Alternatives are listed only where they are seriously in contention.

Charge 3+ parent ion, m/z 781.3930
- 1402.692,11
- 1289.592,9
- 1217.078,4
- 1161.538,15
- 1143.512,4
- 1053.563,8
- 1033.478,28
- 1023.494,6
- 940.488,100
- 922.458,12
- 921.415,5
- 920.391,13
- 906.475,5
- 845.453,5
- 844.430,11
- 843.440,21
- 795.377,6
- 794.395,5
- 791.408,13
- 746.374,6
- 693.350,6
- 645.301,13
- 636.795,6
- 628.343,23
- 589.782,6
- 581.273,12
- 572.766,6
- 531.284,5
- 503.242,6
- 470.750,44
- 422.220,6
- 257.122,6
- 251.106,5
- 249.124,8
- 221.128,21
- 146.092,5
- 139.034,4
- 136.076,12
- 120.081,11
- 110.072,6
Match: TFAADHNYLQQLPPEIGNWK
Probability: 90%
PTMs: none; Cleavages seen: 8 of 19; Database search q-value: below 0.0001; Protein: Erbin (Erbin, Q80TH2); Residues: 326-345; Protein's organism: Mus musculus; Stretches of unproven order: T1-F2, A3-Y8, E15-K20
Peaks accounted for: 746.374 y6, 843.440 y7, 422.220 y7(2+), 940.488 y8, 470.750 y8(2+), 1053.563 y9, 249.124 b2, 920.391 b8, 1033.478 b9, 1161.538 b10, 581.273 b10(2+), 1289.592 b11, 645.301 b11(2+), 1402.692 b12, 1143.512 b10-H2O, 572.766 b10-NH3(2+), 636.795 b11-NH3(2+), 221.128 a2, 110.072 imm(H), 120.081 imm(F), 136.076 imm(Y)

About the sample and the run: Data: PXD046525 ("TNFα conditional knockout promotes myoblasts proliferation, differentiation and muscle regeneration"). The specimen is from Mus musculus. The sample: material: primary myoblasts; genotype: floxed control (Tnf flox); time: 2 days differentiation; extract: cytoplasmic protein fraction. Enzyme used for proteolysis: trypsin. Instrument: Orbitrap Exploris 480; fragmentation: HCD.